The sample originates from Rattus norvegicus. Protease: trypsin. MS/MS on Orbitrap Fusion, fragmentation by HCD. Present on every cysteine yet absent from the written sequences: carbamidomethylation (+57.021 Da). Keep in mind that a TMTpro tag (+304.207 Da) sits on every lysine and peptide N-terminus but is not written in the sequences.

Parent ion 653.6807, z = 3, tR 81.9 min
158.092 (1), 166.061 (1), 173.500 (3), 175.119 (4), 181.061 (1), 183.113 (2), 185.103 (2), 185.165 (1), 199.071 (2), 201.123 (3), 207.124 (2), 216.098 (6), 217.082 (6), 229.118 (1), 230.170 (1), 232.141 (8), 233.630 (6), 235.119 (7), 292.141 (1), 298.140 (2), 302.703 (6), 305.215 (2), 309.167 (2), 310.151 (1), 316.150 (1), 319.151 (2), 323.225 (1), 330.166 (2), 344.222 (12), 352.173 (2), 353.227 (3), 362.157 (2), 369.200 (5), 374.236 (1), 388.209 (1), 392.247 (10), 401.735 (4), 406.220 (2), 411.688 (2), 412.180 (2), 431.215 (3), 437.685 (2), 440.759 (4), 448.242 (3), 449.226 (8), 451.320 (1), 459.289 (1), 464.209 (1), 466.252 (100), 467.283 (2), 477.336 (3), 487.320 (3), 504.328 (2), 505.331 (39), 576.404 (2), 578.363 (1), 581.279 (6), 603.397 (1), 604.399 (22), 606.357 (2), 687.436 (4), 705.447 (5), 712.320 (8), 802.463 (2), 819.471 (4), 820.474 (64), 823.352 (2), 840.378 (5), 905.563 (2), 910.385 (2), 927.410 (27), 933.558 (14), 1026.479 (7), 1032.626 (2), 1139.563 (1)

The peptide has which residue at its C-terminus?
R (arginine).

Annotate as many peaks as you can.
175.119 (y1), 232.141 (y2), 369.200 (y3), 185.103 (y3^2), 466.252 (y4), 233.630 (y4^2), 581.279 (y5), 712.320 (y6), 840.378 (y7), 927.410 (y8), 464.209 (y8^2), 1026.479 (y9), 1139.563 (y10), 392.247 (b1), 505.331 (b2), 604.399 (b3), 705.447 (b4), 820.474 (b5), 933.558 (b6), 1032.626 (b7), 158.092 (y1-NH3), 352.173 (y3-NH3), 448.242 (y4-H2O), 449.226 (y4-NH3), 823.352 (y7-NH3), 411.688 (y7-H2O^2), 412.180 (y7-NH3^2), 910.385 (y8-NH3), 487.320 (b2-H2O), 687.436 (b4-H2O), 802.463 (b5-H2O), 477.336 (a2), 576.404 (a3), 905.563 (a6), 183.113 (int(VT-H2O)), 199.071 (int(TD-H2O)), 201.123 (int(VT)), 207.124 (int(PH-CO)), 216.098 (int(SQ)), 217.082 (int(TD)), 229.118 (int(DL)), 235.119 (int(PH)), 292.141 (int(PHG)), 298.140 (int(VTD-H2O)), 316.150 (int(VTD)), 330.166 (int(TDL)), 305.215 (cleaved tag)

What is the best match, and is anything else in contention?
SIVTDLVSQMDPHGR [0.99]

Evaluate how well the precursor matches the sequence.
Theoretical m/z = 653.6811, thus error = -0.7 ppm.